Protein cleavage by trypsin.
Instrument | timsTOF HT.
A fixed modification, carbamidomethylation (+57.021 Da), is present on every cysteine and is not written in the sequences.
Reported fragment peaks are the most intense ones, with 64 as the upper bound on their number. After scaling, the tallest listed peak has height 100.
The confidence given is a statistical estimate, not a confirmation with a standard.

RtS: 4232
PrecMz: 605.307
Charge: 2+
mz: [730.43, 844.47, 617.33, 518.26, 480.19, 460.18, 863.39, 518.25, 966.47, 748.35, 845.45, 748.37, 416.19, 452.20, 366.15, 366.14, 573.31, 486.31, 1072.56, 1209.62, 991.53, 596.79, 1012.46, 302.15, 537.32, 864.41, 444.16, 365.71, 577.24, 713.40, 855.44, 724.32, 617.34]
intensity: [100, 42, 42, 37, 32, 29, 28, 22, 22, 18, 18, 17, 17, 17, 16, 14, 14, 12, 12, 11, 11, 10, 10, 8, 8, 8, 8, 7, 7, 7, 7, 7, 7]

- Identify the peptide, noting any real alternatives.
  M(ox)AFNPFPTIR
Match confidence: very strong

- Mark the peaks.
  {"b3-CH4SO": 302.15, "y6++": 365.71, "b3": 366.15, "b4-CH4SO": 416.19, "a4": 452.20, "b4": 480.19, "y4": 486.31, "b5": 577.24, "precursor-NH3++": 596.79, "y6-NH3": 713.40, "b6": 724.32, "y6": 730.43, "y7": 844.47, "y8": 991.53}

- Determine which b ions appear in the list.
  b3, b4, b5 and b6.

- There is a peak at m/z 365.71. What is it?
  You are looking at y6++ at m/z 365.71, which corresponds to the last 6 residues (PFPTIR), charge 2+.